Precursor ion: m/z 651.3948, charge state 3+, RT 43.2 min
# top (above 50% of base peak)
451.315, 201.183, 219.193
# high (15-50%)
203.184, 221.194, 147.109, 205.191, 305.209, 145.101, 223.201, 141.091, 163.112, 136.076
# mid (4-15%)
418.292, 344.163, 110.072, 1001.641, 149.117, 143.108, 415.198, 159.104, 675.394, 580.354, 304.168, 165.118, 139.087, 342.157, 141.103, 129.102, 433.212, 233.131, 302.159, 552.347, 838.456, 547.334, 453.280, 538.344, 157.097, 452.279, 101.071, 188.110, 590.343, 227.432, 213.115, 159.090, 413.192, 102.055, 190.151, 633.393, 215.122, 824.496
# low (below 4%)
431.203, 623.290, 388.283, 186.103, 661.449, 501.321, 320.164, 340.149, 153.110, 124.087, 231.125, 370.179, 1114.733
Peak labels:
* 451.315 = y1
* 661.449 = y3
* 1001.641 = y6
* 501.321 = y6^2+
* 418.292 = b1
* 547.334 = b2
* 675.394 = b3
* 838.456 = b4
* 101.071 = immonium Q
* 102.055 = immonium E
* 136.076 = immonium Y
* 305.209 = tag ion
Candidates, best first: {"(+304.21)-LEQYIPSRPLK(+304.21)": "very strong"}
Mods: an iTRAQ 8-plex tag on the N-terminus and an iTRAQ 8-plex tag on K11
Chemical formula: C76[13C]14H150N22[15N]2O23
Calculated mass: 1951.1716 Da
Bond coverage: 7 of 10
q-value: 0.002

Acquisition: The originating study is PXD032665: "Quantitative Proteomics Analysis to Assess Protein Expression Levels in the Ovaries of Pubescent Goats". The origin of the sample is Capra hircus. The sample: strain: Anhui white goat; material: ovary; itraq mix: prepubertal and pubertal ovaries. Proteolytic enzyme: trypsin. The instrument was Q Exactive HF.